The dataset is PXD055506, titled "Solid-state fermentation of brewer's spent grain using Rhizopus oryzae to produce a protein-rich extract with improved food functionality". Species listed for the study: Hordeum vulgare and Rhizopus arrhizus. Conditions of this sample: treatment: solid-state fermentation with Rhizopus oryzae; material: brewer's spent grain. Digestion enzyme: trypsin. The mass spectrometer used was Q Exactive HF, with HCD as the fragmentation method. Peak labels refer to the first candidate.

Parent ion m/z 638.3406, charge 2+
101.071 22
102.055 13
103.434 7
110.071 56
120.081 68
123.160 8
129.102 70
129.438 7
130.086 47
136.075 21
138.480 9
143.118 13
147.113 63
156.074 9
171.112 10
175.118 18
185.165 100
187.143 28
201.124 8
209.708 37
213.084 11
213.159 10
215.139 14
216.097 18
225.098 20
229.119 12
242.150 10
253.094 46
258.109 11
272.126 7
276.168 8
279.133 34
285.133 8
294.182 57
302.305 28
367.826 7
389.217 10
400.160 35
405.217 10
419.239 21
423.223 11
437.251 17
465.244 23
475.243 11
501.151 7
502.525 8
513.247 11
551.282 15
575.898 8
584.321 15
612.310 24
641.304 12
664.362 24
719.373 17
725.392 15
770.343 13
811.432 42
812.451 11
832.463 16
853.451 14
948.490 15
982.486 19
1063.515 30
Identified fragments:
y1 +K 147.11
y2 +F 294.18
y3 +E 423.22
y4 +Q 551.28
y5 +I 664.36
y6 +F 811.43
y7 +H 948.49
y8 +D 1063.52
b2 +LV 213.16
b4 +DH 465.24
b5 +F 612.31
b6 +I 725.39
b7 +Q 853.45
b8 +E 982.49
y1-H2O 129.10
y1-NH3 130.09
y2-H2O 276.17
y3-H2O 405.22
a2 185.17
a4 437.25
a5 584.32
int. DH-CO 225.10
int. IQ 242.15
int. DH 253.09
int. QE 258.11
int. HF 285.13
int. FIQ 389.22
int. DHF 400.16
int. DHFI 513.25
imm. Q 101.07
imm. E 102.06
imm. H 110.07
imm. F 120.08
Sequences that fit:
  LVDHFIQEFK (99%)
Mods: none | Mass error: +0.6 ppm | Share of listed intensity explained: 69% | Bonds covered: 8 of 9 | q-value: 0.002 | Residues whose order the peaks leave open: L1-V2